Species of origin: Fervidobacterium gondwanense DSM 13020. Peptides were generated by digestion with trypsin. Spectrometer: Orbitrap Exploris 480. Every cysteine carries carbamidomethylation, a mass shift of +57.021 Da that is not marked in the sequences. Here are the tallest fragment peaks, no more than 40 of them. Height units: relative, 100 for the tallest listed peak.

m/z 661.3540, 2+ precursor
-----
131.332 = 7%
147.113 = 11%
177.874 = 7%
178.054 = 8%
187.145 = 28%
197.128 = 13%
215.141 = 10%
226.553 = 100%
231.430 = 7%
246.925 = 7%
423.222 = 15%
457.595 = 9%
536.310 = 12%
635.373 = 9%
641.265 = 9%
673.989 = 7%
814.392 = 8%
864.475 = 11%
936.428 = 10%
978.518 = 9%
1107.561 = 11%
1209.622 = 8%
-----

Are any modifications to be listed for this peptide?
Negative.

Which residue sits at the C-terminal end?
That is lysine (K).

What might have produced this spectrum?
ITENTQVLFEK
P(correct): 99%
Close rivals: -

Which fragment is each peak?
147.113 y1 | 187.145 a2 | 197.128 b2-H2O | 215.141 b2 | 423.222 y3 | 536.310 y4 | 635.373 y5 | 864.475 y7 | 978.518 y8 | 1107.561 y9